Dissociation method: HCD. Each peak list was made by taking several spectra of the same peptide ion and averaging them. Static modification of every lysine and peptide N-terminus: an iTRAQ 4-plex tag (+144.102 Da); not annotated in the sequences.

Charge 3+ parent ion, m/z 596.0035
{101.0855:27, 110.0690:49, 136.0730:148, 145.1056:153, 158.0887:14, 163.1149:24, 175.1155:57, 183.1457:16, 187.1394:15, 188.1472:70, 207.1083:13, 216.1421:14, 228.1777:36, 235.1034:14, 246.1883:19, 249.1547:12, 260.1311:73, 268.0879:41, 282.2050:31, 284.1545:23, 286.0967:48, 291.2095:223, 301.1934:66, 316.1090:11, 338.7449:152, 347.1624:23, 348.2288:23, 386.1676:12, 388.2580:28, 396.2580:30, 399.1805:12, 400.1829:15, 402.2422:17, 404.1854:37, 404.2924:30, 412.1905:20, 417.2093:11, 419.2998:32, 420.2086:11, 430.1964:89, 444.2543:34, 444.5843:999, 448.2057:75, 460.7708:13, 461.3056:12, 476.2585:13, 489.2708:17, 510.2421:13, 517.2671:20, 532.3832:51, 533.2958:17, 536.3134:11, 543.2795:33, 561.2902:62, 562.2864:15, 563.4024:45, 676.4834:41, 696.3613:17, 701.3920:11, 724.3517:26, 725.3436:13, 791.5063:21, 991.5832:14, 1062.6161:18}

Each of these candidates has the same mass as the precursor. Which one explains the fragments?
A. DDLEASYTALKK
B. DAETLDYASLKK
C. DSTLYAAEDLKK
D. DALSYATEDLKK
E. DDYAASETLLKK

C (DSTLYAAEDLKK).

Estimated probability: 0.99
Assigned peaks: 291.2095: y1, 563.4024: y2, 282.2050: y2++, 676.4834: y3, 338.7449: y3++, 791.5063: y4, 396.2580: y4++, 991.5832: y6, 1062.6161: y7, 260.1311: b1, 347.1624: b2, 448.2057: b3, 561.2902: b4, 724.3517: b5, 430.1964: b3-H2O, 543.2795: b4-H2O, 420.2086: a3, 533.2958: a4, 696.3613: a5, 316.1090: AED internal, 136.0730: Y immonium, 145.1056: whole tag, 562.2864: b4 iso1, 725.3436: b5 iso1